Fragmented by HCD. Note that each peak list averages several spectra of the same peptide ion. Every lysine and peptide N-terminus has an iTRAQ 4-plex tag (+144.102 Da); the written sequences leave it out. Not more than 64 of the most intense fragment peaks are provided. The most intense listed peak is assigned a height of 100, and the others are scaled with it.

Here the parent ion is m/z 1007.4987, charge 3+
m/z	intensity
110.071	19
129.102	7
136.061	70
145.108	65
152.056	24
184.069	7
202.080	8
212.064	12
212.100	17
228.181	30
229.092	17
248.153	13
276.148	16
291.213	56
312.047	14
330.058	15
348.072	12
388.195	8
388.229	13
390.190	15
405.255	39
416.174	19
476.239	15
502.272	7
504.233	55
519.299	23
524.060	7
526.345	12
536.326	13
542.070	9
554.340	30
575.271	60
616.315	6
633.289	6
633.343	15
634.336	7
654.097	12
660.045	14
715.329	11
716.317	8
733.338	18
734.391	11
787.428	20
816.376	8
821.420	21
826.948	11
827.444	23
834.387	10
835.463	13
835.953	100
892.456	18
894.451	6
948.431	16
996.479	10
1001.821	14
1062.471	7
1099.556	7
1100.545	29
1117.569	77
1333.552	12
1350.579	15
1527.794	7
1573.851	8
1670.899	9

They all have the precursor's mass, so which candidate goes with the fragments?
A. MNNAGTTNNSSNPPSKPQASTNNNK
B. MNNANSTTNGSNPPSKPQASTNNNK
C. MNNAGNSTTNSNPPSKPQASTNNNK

Pick A, MNNAGTTNNSSNPPSKPQASTNNNK.

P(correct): 0.99
What each peak is: y1 (291.213), y2 (405.255), y3 (519.299), y4 (633.343), y5 (734.391), y6 (821.420), y7 (892.456), y9 (1117.569), y12 (1573.851), y12(2+) (787.428), y13 (1670.899), y13(2+) (835.953), b1 (276.148), b2 (390.190), b3 (504.233), b4 (575.271), b6 (733.338), b7 (834.387), b8 (948.431), b9 (1062.471), b12 (1350.579), y2-NH3 (388.229), y3-NH3 (502.272), y4-NH3 (616.315), y9-H2O (1099.556), y13-H2O(2+) (826.948), y13-NH3(2+) (827.444), b6-H2O (715.329), b6-NH3 (716.317), b7-H2O (816.376), b12-NH3 (1333.552), a1 (248.153), a3 (476.239), prec-NH3(3+) (1001.821), int. NS-H2O (184.069), int. NS (202.080), int. NP (212.100), int. NN (229.092), int. PPSK (554.340), whole tag (145.108), y4 isotope (634.336)